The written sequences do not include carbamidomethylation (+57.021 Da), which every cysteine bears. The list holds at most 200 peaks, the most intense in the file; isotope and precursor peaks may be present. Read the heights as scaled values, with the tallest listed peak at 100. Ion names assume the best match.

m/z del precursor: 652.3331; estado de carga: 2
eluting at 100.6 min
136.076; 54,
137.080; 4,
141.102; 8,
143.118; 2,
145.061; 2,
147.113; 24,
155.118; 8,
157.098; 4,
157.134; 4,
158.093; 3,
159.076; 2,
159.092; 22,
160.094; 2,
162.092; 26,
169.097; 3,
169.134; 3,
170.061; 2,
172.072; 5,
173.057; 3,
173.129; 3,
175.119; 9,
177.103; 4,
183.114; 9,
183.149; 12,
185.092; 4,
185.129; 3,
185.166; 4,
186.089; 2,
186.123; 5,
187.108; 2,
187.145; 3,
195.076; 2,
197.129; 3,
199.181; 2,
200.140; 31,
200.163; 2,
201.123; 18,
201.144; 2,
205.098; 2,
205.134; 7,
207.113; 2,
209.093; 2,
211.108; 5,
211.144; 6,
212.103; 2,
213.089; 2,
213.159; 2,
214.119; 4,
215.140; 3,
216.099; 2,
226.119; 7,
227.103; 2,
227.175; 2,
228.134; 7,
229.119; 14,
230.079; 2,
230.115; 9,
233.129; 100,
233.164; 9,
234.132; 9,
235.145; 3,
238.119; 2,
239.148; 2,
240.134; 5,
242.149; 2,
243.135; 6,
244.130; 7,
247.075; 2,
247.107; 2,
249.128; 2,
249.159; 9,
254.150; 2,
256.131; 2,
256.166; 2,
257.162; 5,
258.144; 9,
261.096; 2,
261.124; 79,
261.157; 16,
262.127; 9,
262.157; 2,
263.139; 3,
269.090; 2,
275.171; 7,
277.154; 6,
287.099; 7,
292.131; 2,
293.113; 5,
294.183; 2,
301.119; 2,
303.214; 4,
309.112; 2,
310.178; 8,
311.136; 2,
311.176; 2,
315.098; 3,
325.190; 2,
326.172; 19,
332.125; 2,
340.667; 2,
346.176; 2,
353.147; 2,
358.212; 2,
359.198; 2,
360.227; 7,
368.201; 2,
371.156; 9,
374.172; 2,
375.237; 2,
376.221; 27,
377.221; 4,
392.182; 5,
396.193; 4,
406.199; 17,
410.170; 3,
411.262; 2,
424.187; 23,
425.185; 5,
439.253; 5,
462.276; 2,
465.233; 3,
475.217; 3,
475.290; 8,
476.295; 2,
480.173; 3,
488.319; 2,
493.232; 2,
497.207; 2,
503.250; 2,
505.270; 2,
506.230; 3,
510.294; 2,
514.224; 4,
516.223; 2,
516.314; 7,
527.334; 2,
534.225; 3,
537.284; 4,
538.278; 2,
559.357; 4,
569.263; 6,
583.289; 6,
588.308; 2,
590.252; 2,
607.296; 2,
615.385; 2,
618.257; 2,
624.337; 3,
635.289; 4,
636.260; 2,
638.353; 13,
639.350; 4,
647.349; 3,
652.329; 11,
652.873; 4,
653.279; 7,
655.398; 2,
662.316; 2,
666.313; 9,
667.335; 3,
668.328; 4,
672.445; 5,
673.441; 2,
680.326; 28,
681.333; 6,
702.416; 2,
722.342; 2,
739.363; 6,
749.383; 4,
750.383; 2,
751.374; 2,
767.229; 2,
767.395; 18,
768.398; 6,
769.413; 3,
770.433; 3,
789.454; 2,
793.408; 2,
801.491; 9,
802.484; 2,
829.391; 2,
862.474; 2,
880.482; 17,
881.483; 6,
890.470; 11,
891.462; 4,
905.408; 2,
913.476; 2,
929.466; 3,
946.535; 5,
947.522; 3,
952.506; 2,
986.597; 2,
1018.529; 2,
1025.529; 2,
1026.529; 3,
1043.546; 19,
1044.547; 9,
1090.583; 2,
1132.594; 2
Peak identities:
- 147.113: y1
- 275.171: y2
- 376.221: y3
- 475.290: y4
- 638.353: y5
- 767.395: y6
- 880.482: y7
- 1043.546: y8
- 261.124: b2
- 424.187: b3
- 666.313: b5
- 257.162: y2-H2O
- 258.144: y2-NH3
- 358.212: y3-H2O
- 359.198: y3-NH3
- 749.383: y6-H2O
- 862.474: y7-H2O
- 1025.529: y8-H2O
- 162.092: a1
- 233.129: a2
- 396.193: a3
- 652.329: precursor++
- 173.129: int VT-CO
- 183.114: int VT-H2O
- 201.123: int VT
- 212.103: int TQ-H2O
- 215.140: int IE-CO
- 230.115: int TQ
- 235.145: int YV-CO
- 243.135: int IE
- 249.159: int YI-CO
- 263.139: int YV
- 277.154: int YI
- 293.113: int EY
- 374.172: int EYV-H2O
- 392.182: int EYV
- 406.199: int YIE
- 493.232: int EYVT
- 505.270: int IEYV
- 569.263: int YIEY
- 136.076: imm Y
- 137.080: imm Y isotope
- 234.132: a2 isotope
- 262.127: b2 isotope
- 377.221: y3 isotope
- 476.295: y4 isotope
- 750.383: y6-H2O isotope
- 768.398: y6 isotope
- 881.483: y7 isotope
- 1044.547: y8 isotope
Best hit: (+26.02)-YAYIEYVTQK - 85% / anything else - 15%
Modifications: an acetaldehyde adduct on the N-terminus
Mass error: +1.6 ppm
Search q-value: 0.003
Precursor neutral mass: 1302.652 Da

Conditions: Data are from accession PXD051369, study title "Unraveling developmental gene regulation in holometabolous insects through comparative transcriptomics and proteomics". Species of origin: Bombyx mori. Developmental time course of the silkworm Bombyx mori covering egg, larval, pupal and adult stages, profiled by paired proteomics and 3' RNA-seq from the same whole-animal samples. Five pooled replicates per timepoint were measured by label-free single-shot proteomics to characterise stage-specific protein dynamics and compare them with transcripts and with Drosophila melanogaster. Sample conditions: material: whole animal; time: egg, freshly laid (white); stage: egg. Digest: trypsin. Measured on Orbitrap Exploris 480 (HCD).